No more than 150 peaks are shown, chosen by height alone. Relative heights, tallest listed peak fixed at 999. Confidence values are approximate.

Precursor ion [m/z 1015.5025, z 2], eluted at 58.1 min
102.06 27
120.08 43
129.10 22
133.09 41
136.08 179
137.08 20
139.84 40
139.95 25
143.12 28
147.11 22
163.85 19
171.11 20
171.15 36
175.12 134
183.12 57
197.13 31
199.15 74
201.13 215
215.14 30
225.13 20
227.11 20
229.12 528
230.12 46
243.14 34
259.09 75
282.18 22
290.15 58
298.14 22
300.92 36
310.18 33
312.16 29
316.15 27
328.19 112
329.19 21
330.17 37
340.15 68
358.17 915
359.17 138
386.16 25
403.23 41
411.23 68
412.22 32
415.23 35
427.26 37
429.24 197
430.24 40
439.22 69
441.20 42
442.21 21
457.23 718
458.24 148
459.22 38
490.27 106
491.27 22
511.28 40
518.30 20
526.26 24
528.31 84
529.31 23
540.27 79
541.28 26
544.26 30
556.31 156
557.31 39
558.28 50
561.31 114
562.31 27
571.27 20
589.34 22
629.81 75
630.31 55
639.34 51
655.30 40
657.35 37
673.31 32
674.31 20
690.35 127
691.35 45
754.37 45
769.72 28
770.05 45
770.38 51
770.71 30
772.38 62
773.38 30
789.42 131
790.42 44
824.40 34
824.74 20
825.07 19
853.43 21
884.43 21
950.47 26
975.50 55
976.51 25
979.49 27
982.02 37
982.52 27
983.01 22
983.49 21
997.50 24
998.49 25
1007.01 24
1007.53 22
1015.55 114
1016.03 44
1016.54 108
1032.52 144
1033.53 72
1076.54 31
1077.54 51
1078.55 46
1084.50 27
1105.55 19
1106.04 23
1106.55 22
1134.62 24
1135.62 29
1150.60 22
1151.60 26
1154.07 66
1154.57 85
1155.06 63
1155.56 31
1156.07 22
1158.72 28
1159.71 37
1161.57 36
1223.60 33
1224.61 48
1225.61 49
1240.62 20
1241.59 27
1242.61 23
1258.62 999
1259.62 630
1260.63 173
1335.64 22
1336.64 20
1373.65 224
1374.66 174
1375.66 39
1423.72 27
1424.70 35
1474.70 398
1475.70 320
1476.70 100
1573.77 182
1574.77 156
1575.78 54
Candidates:
- VEEVVTDPEGWVEASIDR [99%]
Modifications: none
Formula: C88H136N22O33
Calculated monoisotopic mass: 2028.9640 Da
Matched intensity: 74%
Neutral mass: 2028.990 Da
Residues whose order the peaks leave open: V1-E2
Annotation: y11 1258.62; b3 358.17; b4 457.23; y11 isotope 1259.62; b2 229.12; y13 1474.70; y13 isotope 1475.70; y12 1373.65; a2 201.13; a4 429.24; y14 1573.77; y12 isotope 1374.66; y11 2nd isotope 1260.63; b5 556.31; y14 isotope 1574.77; b4 isotope 458.24; y9 1032.52; b3 isotope 359.17; y1 175.12; y7 789.42; y6 690.35; y5 561.31; int(EVV) 328.19; y4 490.27; y13 2nd isotope 1476.70; a5 528.31; int(EE) 259.09; y11++ 629.81; int(VV) 199.15; y9 isotope 1033.53; b4-H2O 439.22; b3-H2O 340.15; b7 772.38; y2 290.15; y11++ isotope 630.31; y8 975.50; y14 2nd isotope 1575.78; b6-H2O 639.34; b2 isotope 230.12; b7-H2O 754.37; y6 isotope 691.35; y7 isotope 790.42; y3 403.23; a4 isotope 430.24; b5 isotope 557.31; y12 2nd isotope 1375.66; a3 330.17; b6 657.35; int(VV-CO) 171.15; y10 1161.57; int(EVV-H2O) 310.18; b7 isotope 773.38; imm E 102.06; int(VTD) 316.15; y5 isotope 562.31; b11 1241.59; y8 isotope 976.51; y4 isotope 491.27; int(VTD-H2O) 298.14; y11-H2O 1240.62; int(PE) 227.11
Apparently also in the isolation window: ELESFAQFGSDLDAATQAK (2+, m/z 1014.49): y1 147.11; b2 243.14; b4 459.22; y5 518.30; y6 589.34; y11 1076.54; y12 1223.60

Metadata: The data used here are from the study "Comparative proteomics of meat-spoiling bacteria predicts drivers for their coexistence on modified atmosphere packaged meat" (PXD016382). Experimental condition: material: bacterial cells; medium: meat simulation medium; time: exponential growth phase. Proteolysis was carried out with trypsin. MS instrument: Q Exactive HF-X | fragmentation: HCD.